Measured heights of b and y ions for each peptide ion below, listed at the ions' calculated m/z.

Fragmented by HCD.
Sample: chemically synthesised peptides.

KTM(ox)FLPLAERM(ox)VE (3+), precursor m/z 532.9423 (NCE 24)
148.060	34	y1
247.129	6	y2
319.173	25	b5^2
340.158	2	y5^2
367.699	68	b6^2
375.676	13	y6^2
377.185	3	b3
394.164	1	y3
424.241	7	b7^2
459.760	8	b8^2
480.745	44	y8^2
524.254	32	b4
537.287	1	y9^2
550.265	11	y4
602.331	4	b10^2
637.338	100	b5
675.849	29	b11^2
679.308	35	y5
725.383	55	b12^2
734.391	4	b6
750.345	74	y6
847.475	22	b7
863.429	12	y7
918.512	5	b8
960.482	18	y8

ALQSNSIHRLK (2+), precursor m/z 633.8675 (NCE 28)
147.113	16	y1
185.128	21	b2
260.197	11	y2
313.187	21	b3
416.298	32	y3
477.778	16	y8^2
504.273	47	b9^2
541.807	68	y9^2
553.357	47	y4
560.815	26	b10^2
598.349	26	y10^2
666.441	11	y5
753.473	32	y6
851.437	21	b8
867.516	26	y7
954.548	100	y8
1007.538	11	b9
1082.607	37	y9

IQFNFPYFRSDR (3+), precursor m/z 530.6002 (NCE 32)
175.119	9	y1
242.150	13	b2
422.209	2	y6^2
470.735	15	y7^2
544.270	9	y8^2
601.291	17	y9^2
674.825	100	y10^2
738.855	23	y11^2
940.464	2	y7

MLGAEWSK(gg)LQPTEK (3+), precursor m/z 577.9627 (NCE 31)
147.113	9	y1
237.632	1	y4^2
245.132	22	b2
276.155	8	y2
302.153	8	b3
373.190	3	b4
377.203	6	y3
474.256	100	y4
479.272	4	y7^2
502.233	3	b5
522.788	7	y8^2
602.314	20	y5
615.828	23	y9^2
678.342	1	b11^2
680.349	8	y10^2
688.312	5	b6
715.398	33	y6
715.867	7	y11^2
744.378	38	y12^2
775.344	1	b7
800.920	24	y13^2
957.536	15	y7
1017.482	2	b8
1044.568	35	y8
1130.566	2	b9
1230.648	11	y9